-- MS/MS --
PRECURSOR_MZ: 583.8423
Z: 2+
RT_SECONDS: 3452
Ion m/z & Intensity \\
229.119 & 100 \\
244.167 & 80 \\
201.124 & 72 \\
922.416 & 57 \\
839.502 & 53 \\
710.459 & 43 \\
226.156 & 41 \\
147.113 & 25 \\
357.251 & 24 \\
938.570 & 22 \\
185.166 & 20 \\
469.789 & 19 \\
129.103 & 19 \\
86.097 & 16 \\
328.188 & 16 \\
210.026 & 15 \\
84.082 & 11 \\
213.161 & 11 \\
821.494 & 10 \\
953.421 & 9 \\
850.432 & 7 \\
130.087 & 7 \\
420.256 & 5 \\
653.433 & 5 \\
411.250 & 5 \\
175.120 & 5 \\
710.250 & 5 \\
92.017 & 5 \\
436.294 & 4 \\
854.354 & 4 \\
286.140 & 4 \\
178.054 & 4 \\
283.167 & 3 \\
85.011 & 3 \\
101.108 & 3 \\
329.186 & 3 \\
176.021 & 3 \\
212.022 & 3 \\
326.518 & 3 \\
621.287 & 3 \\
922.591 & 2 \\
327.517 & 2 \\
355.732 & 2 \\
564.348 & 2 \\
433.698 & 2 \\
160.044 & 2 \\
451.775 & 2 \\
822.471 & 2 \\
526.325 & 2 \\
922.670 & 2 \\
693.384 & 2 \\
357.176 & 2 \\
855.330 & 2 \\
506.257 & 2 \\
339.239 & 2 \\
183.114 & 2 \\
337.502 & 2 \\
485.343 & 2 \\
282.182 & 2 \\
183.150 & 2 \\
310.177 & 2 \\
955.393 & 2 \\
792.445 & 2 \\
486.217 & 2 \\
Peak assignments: 84.08 (immonium K-NH3); 86.10 (immonium L/I); 101.11 (immonium K); 129.10 (y1-H2O); 130.09 (y1-NH3); 147.11 (y1); 185.17 (int. LV-CO); 201.12 (a2); 213.16 (int. LV); 226.16 (int. PK); 229.12 (b2); 286.14 (int. VEG); 310.18 (b3-H2O); 328.19 (b3); 339.24 (y3-H2O); 355.73 (y7^2); 357.18 (int. VEGA); 357.25 (y3); 411.25 (y8-H2O^2); 420.26 (y8^2); 436.29 (int. PKPI); 469.79 (y9^2); 485.34 (y4); 653.43 (y6); 710.46 (y7); 821.49 (y8-H2O); 822.47 (y8-NH3); 839.50 (y8); 938.57 (y9)
Peptide candidates:
1. DLVEGAPKPIK (98%)
Theoretical neutral mass: 1165.6707 Da
Error: -0.5 ppm
Bond coverage: 7 of 10
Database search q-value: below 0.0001

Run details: Digestion enzyme: trypsin. Spectra from Q Exactive.